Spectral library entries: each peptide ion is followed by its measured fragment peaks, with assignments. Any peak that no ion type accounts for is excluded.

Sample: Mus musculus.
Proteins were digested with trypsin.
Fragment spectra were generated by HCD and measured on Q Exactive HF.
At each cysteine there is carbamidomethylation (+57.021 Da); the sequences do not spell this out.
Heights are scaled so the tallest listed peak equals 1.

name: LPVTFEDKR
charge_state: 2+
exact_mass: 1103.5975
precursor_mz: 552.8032
x: [120.081,158.092,169.133,173.128,175.118,183.112,183.148,197.128,201.123,211.144,221.127,249.122,280.164,286.187,292.199,298.176,303.213,310.211,398.202,401.216,418.240,447.735,487.254,493.191,496.261,547.281,677.319,689.312,694.349,778.369,795.396,876.449,877.451,894.464,991.517]
rel: [0.255,0.022,0.700,0.406,0.452,0.020,0.293,0.319,0.263,0.314,0.057,0.023,0.062,0.045,0.020,0.115,1.000,0.060,0.052,0.020,0.082,0.020,0.077,0.024,0.324,0.075,0.026,0.074,0.267,0.051,0.986,0.023,0.024,0.489,0.203]
annotation: ["imm F","y1-NH3+","int. PV-CO","int. VT-CO","y1+","int. VT-H2O","a2+","int. PV","int. VT","b2+","int. TF-CO","int. TF","int. PVT-H2O","y2-NH3+","b3-H2O+","int. PVT","y2+","b3+","y6++","y3-NH3+","y3+","y7++","y8-H2O++","int. TFED","y8++","y4+","y5-NH3+","int. PVTFED","y5+","y6-NH3+","y6+","y7-H2O+","y7-H2O+ isotope","y7+","y8+"]
How sure: 99%

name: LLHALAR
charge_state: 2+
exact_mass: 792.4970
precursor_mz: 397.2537
x: [129.113,157.109,157.133,158.092,175.118,181.108,185.127,199.180,209.103,223.155,227.174,229.130,246.155,251.149,256.163,284.170,322.186,340.712,342.212,346.222,359.239,364.233,393.223,413.249,430.276,435.269,550.312,567.335,680.419]
rel: [0.012,0.028,0.040,0.129,0.451,0.115,0.068,0.281,0.236,0.069,0.036,0.156,0.066,0.172,0.012,0.981,0.073,0.096,0.036,0.060,0.290,0.098,0.049,0.031,1.000,0.014,0.037,0.529,0.074]
annotation: ["imm R","y1-H2O+","int. AL-CO","y1-NH3+","y1+","int. HA-CO","int. AL","a2+","int. HA","int. LH-CO","b2+","y2-NH3+","y2+","int. LH","int. ALA","y5++","int. LHA","y6++","y3-NH3+","b3-H2O+","y3+","b3+","int. HALA","y4-NH3+","y4+","b4+","y5-NH3+","y5+","y6+"]
How sure: 99%

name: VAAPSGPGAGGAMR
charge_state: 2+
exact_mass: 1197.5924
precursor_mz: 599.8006
x: [143.118,171.112,175.118,212.103,224.103,242.111,242.149,358.677,387.189,479.232,491.240,619.299,716.345,773.371,860.401,957.452,1028.485]
rel: [0.433,1.000,0.414,0.089,0.156,0.099,0.313,0.131,0.282,0.777,0.420,0.170,0.695,0.586,0.873,0.872,0.090]
annotation: ["a2+","b2+","y1+","int. GPG","int. PSG-H2O","int. PSG","b3+","y8++","y9++","y11++","y5+","y7+","y8+","y9+","y10+","y11+","y12+"]
How sure: 99%

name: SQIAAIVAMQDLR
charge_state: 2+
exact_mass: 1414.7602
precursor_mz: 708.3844
x: [143.081,143.117,157.133,158.092,171.112,175.118,185.128,185.163,188.103,198.087,199.070,213.158,214.154,216.097,242.149,244.092,256.165,271.175,288.202,311.170,312.153,313.187,329.181,382.206,400.217,403.226,453.247,454.225,471.254,531.290,662.325,733.365,832.430,945.517,1016.549,1087.590,1200.677]
rel: [0.028,0.030,0.068,0.025,0.023,0.282,0.114,0.096,0.018,0.019,0.093,0.020,0.020,1.000,0.026,0.022,0.096,0.016,0.386,0.020,0.049,0.021,0.221,0.056,0.105,0.026,0.049,0.022,0.084,0.020,0.123,0.248,0.391,0.278,0.291,0.385,0.150]
annotation: ["int. AA","int. VA-CO","int. IA-CO","y1-NH3+","int. VA","y1+","int. IA","int. IV-CO","a2+","b2-H2O+","b2-NH3+","int. IV","int. QI-CO","b2+","int. QI","int. QD","int. IAA","y2-NH3+","y2+","b3-H2O+","b3-NH3+","int. QIA","b3+","b4-H2O+","b4+","y3+","b5-H2O+","b5-NH3+","b5+","y4+","y5+","y6+","y7+","y8+","y9+","y10+","y11+"]
How sure: 99%